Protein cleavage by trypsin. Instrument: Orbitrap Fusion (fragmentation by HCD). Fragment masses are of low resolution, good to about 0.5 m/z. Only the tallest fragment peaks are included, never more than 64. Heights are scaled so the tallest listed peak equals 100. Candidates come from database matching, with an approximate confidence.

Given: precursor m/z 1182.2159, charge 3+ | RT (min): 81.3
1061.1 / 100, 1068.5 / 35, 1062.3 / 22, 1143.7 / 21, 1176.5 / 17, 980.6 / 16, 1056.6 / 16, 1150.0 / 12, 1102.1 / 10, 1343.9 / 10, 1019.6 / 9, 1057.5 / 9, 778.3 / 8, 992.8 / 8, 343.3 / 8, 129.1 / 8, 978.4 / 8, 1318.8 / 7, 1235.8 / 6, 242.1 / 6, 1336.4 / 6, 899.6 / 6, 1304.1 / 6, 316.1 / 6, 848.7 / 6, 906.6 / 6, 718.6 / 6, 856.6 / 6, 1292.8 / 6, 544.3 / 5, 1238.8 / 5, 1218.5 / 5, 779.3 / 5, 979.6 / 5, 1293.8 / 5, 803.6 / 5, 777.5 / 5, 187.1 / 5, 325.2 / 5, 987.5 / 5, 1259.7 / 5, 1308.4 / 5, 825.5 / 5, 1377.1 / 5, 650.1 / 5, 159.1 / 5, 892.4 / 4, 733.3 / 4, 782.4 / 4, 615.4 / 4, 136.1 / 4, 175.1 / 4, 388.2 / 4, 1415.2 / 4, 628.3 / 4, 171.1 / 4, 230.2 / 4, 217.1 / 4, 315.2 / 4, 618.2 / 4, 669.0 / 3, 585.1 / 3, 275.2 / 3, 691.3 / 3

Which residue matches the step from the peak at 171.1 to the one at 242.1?
A residue mass of 71.0, that of alanine (A), matches the observed gap of 71.0.

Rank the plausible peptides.
LGATPEM(ox)DEDLAWDSDNDSSSSSVLQYAGVLKK 0.99

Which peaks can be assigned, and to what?
y2+ 275.2
y3+ 388.2
y5+ 544.3
y6+ 615.4
y7+ 778.3
y8+ 906.6
y9+ 1019.6
y12+ 1292.8
y15++ 777.5
y21++ 1143.7
y23++ 1235.8
y26++ 1415.2
y29+++ 1068.5
y30+++ 1102.1
b2+ 171.1
b3+ 242.1
b4+ 343.3
b4-H2O+ 325.2
p-H2O+++ 1176.5
immonium Y 136.1
immonium W 159.1
y7+ isotope 779.3
y12+ isotope 1293.8

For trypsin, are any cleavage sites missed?
n = 1; after K32.

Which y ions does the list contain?
y2, y3, y5, y6, y7, y8, y9, y12, y15, y21, y23, y26, y29 and y30.

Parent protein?
Uncharacterized protein C19orf47 homolog (Q8R3Y5), residues 255 to 287 (other genes whose proteins hold it: 1).

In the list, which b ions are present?
b2, b3 and b4.